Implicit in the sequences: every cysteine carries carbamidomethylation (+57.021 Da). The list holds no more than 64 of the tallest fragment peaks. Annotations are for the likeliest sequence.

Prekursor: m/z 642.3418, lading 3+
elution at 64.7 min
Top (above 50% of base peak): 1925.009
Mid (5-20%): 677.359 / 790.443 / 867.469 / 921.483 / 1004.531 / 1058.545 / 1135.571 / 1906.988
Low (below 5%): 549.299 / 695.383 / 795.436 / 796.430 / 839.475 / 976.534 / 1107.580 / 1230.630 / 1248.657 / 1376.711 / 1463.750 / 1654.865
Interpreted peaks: 549.299 (y5+); 677.359 (y6+); 790.443 (y7+); 921.483 (y8+); 1058.545 (y9+); 1230.630 (y11+); 1654.865 (y15+); 695.383 (b6+); 796.430 (b7+); 867.469 (b8+); 1004.531 (b9+); 1135.571 (b10+); 1248.657 (b11+); 1376.711 (b12+); 1463.750 (b13+); 839.475 (a8+); 976.534 (a9+); 1107.580 (a10+); 1925.009 (parent+)
Peptide: NRPLVDTAHMLQSISSR
Estimated confidence: 99%
Modified residues: none
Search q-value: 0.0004
Measured neutral mass: 1924.004 Da
Specificity: one end was not made by the enzyme

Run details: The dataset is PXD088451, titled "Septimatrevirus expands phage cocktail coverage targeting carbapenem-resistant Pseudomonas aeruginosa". Proteolysis: trypsin. Acquired on timsTOF HT.